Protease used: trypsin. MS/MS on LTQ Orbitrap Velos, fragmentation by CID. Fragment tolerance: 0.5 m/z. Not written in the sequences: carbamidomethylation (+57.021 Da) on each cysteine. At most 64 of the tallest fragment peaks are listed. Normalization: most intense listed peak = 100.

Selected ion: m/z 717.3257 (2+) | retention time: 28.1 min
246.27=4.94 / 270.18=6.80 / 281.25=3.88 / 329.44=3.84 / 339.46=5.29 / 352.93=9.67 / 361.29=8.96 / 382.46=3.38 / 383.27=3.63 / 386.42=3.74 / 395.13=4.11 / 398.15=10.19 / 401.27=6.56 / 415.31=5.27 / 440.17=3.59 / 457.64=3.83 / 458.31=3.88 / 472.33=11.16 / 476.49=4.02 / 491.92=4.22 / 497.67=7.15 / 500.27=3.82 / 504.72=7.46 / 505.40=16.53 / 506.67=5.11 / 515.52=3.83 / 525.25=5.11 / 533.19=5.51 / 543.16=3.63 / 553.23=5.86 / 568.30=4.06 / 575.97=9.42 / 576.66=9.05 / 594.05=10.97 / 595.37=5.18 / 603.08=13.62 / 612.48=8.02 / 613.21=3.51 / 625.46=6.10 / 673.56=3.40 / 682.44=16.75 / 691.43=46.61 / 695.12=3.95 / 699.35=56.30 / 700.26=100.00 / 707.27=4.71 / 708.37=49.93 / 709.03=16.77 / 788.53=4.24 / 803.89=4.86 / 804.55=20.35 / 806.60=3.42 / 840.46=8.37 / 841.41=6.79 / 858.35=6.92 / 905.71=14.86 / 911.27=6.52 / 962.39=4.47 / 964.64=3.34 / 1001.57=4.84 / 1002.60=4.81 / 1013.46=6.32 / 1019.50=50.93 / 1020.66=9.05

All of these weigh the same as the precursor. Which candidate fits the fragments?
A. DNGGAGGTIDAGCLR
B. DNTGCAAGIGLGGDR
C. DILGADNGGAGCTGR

A, DNGGAGGTIDAGCLR. Matching b and y ions: 11 for A, 1 for B and 4 for C.

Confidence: 0.99
Ions assigned:
505.40: y4
576.66: y5
691.43: y6
804.55: y7
905.71: y8
1019.50: y10
603.08: y13(2+)
415.31: b5
472.33: b6
858.35: b10
1001.57: y10-18
594.05: y13-18(2+)
398.15: b5-17
612.48: b8-18
840.46: b10-18
708.37: parent-18(2+)
1020.66: y10 isotope